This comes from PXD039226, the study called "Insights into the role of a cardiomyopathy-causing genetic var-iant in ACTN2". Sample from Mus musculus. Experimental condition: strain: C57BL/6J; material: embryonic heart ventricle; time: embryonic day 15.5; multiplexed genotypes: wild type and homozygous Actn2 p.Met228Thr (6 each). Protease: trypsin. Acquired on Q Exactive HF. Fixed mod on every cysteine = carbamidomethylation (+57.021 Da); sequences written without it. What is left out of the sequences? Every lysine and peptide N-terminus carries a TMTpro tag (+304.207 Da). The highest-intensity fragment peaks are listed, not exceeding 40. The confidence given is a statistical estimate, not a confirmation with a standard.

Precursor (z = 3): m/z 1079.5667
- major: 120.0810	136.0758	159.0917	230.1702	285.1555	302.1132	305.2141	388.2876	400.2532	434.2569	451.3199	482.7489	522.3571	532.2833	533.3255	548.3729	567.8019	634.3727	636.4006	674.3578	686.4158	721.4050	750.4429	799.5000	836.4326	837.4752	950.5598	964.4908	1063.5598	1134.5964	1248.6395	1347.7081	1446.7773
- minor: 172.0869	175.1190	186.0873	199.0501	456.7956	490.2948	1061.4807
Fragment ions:
451.32 → y1
522.36 → y2
636.40 → y3
750.44 → y4
837.48 → y5
950.56 → y6
434.26 → b1
533.33 → b2
634.37 → b3
721.41 → b4
836.43 → b5
964.49 → b6
1063.56 → b7
1134.60 → b8
1248.64 → b9
1347.71 → b10
1446.78 → b11
186.09 → int AN
285.16 → int VAN
302.11 → int WD
120.08 → immonium F
136.08 → immonium Y
159.09 → immonium W
305.21 → tag ion
Peptide candidates: {"EVTSDQVANVVWDYFTQLSNNAK": "90%"}
Elemental formula: C132[13C]14H224N32[15N]4O46
Error: +4.2 ppm
Share of listed intensity explained: 65%
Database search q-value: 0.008
Residues whose order the peaks leave open: W12-Q17